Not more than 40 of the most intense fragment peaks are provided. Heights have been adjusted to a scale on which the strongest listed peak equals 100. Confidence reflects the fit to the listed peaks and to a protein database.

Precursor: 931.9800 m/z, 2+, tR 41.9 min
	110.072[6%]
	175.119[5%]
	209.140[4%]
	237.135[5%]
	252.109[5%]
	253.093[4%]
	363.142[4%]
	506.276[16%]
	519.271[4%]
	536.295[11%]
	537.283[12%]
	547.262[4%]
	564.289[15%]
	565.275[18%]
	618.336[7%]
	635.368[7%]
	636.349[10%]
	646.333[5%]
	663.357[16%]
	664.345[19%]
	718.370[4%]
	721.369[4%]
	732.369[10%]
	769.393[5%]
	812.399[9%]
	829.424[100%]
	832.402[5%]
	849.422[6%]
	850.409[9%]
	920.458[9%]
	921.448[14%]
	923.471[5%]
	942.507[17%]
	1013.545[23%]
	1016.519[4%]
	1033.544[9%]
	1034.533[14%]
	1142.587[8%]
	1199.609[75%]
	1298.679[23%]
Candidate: ALQN(+0.98)HVGEALPPEMVTR
Confidence: 0.45
Not ruled out: ALQNHVGEALPPEMVTR with an M+1 precursor, 0.25; ALQ(+0.98)NHVGEALPPEMVTR, 0.20
Protein: MTOR-associated protein MEAK7 (MEAK7, Q6P9B6)
Protein positions: 49-65
Organism: Homo sapiens
Precursor neutral mass: 1861.945 Da
Fragment ions, assuming the first: 829.424 = y7, 1199.609 = y11, 1013.545 = y9, 1298.679 = y12, 664.345 = b6, 565.275 = b5, 942.507 = y8, 506.276 = y4, 921.448 = b9, 1034.533 = b10, 537.283 = a5, 732.369 = y6, 636.349 = a6, 850.409 = b8, 812.399 = y7-NH3, 1142.587 = y10, 110.072 = Imm-H, 237.135 = int(HV), 646.333 = b6-H2O, 832.402 = b8-H2O, 175.119 = y1, 923.471 = precursor-NH3^2, 721.369 = b7, 209.140 = int(HV-CO), 253.093 = int(N(+0.98)H), 718.370 = y13^2, 1016.519 = b10-H2O, 547.262 = b5-H2O

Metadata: Source organism: Homo sapiens. The protease used was trypsin. Fragmentation: HCD.